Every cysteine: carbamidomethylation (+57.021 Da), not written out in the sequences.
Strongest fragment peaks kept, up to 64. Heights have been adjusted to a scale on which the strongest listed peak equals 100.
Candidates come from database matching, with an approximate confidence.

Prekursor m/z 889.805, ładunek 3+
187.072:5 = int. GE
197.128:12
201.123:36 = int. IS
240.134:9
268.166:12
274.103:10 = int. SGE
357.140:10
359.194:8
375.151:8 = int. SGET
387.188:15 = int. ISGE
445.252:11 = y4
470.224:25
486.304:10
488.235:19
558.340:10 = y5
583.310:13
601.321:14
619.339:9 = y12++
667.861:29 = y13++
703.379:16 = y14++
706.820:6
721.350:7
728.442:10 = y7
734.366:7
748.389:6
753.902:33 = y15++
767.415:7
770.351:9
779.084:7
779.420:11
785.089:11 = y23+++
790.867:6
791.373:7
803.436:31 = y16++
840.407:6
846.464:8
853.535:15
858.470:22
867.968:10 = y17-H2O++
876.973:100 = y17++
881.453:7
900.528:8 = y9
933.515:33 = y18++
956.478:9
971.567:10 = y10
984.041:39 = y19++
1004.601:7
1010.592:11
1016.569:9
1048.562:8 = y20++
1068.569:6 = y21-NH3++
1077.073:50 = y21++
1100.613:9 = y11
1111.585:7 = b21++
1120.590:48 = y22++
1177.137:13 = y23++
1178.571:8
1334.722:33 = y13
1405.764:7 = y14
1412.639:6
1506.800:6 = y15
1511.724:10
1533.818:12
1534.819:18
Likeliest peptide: [Carbamyl]-NRISGETIFVTAPHEATAGIIGVNR isolated at M+1
Estimated confidence: 0.55
Alternative assignments: [Carbamyl]-NR[Deamidated]ISGETIFVTAPHEATAGIIGVNR (0.30); other (0.15)
From protein: Clathrin heavy chain 1 (CLTC, Q00610)
Organism: Homo sapiens
Precursor neutral mass: 2666.393 Da (M+1 peak)

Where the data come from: Sample: Homo sapiens. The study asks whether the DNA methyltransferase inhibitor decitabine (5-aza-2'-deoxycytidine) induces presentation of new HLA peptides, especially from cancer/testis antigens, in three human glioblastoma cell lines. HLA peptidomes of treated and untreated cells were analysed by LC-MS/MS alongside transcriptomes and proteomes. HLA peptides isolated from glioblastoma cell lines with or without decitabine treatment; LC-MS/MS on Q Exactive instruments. Conditions of this sample: material: glioblastoma cell line cells. Fragmentation method: HCD.